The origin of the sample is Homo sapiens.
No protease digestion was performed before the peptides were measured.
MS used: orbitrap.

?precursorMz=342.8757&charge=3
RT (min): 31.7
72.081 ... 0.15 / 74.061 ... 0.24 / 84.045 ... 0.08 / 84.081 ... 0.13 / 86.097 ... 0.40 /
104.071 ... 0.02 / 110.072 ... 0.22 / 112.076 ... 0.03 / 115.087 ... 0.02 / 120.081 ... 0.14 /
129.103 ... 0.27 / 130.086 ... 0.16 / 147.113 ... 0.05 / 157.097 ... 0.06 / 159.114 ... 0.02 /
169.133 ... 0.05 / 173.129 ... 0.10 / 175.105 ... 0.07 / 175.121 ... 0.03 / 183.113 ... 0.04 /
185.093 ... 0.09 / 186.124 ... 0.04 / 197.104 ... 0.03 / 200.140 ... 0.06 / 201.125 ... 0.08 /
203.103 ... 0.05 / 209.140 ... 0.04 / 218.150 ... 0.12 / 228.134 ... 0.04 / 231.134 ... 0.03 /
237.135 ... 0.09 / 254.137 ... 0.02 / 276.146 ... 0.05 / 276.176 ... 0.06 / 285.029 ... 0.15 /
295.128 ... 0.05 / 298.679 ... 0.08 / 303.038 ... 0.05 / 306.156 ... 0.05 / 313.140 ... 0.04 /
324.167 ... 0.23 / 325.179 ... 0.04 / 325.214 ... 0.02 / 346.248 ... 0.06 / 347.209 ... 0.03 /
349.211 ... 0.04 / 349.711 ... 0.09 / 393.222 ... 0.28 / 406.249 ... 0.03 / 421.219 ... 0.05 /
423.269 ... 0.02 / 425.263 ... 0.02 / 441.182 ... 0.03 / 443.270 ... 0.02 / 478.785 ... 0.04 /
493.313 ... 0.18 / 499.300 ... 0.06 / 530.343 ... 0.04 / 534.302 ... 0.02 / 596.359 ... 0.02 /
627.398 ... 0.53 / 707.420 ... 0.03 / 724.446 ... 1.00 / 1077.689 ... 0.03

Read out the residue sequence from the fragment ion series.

Taking the precursor at m/z 342.8757 with its charge of 3+, we get a neutral mass of 1025.605 Da.

The y series is read from the C-terminus and starts from water plus a proton (19.018):
y1 147.113: +128.095 = K
y2 218.150: +71.037 = A
y3 346.248: +128.098 = K
y4 493.313: +147.065 = F
From the final y ion to the full peptide (MH+): 533.30 = a gap (residues unknown)

The b ladder begins at 1.007 (a proton) and is read from the N-terminus:
b2 237.135: +236.128 = maybe H + V; order not shown
b3 324.167: +87.032 = S
b4 421.219: +97.052 = P
b5 534.302: +113.083 = L/I

Reading, N- to C-terminus: [236.128]SPLFKAK (unresolved stretches are given as masses). L = Leu or Ile.

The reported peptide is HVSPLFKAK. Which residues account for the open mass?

Gap 236.128 -> HV (236.127)
Its calculated mass is 1025.602 Da, and the precursor gives 1025.605.

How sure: firm
Identified fragments: 72.081 is imm. V, 74.061 is y1++, 84.081 is imm. K-NH3, 86.097 is imm. L/I, 110.072 is imm. H, 120.081 is imm. F, 129.103 is y1-H2O, 130.086 is y1-NH3, 147.113 is y1, 200.140 is y2-H2O, 201.125 is y2-NH3, 209.140 is a2, 218.150 is y2, 237.135 is b2, 306.156 is b3-H2O, 324.167 is b3, 346.248 is y3, 347.209 is int. FKA, 393.222 is a4, 421.219 is b4, 493.313 is y4, 534.302 is b5